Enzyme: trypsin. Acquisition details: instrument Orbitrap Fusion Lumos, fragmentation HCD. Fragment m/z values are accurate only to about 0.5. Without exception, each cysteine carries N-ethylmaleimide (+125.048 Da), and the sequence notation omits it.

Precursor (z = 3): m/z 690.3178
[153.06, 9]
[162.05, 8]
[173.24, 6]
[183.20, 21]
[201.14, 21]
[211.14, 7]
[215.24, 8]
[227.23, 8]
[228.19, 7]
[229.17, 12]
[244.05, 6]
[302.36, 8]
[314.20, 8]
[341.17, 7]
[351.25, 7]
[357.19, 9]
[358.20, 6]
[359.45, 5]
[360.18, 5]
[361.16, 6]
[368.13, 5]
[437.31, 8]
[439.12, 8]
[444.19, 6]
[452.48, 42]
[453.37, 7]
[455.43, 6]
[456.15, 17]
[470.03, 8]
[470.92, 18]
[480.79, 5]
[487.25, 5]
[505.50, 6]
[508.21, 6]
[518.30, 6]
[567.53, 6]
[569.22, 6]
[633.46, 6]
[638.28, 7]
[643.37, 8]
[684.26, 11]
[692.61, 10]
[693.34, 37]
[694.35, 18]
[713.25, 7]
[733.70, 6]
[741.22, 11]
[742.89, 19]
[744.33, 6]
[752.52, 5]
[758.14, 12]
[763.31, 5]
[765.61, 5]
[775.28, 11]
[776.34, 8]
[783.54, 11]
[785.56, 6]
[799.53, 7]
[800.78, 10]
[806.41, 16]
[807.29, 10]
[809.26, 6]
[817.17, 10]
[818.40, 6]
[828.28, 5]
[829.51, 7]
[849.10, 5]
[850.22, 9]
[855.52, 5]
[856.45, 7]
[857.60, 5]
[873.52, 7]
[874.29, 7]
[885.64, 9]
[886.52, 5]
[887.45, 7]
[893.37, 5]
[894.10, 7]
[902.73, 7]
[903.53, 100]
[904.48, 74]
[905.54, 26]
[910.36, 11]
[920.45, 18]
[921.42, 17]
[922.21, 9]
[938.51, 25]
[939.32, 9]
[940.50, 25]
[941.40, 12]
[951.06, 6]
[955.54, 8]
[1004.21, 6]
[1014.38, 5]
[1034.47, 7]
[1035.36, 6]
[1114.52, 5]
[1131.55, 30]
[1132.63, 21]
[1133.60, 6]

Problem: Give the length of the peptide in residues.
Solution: 17 residues.

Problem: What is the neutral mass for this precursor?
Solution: The m/z less the proton mass (1.00728), all multiplied by 3, is 2067.932 Da.

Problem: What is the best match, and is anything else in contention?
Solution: NNQVM[Oxidation]DGYPMPIGQFWR
How sure: near certain
Close rivals: none found

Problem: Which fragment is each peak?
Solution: 903.53 is y7 | 904.48 is y7 13C | 452.48 is y7^2 | 693.34 is y5 | 1131.55 is y9 | 201.14 is a2 | 1132.63 is y9 13C | 694.35 is y5 13C | 456.15 is b4 | 806.41 is y6 | 229.17 is b2 | 775.28 is b7 | 684.26 is precursor-H2O^3 | 357.19 is b3 | 439.12 is b4-NH3 | 1034.47 is y8 | 508.21 is y3 | 361.16 is y2

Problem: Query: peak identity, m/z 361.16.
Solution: What appears at m/z 361.16 is y2, namely the last 2 residues (WR), charge 1+.

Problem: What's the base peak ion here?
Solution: Identity of m/z 903.53: y7 - the last 7 residues (PIGQFWR), charge 1+.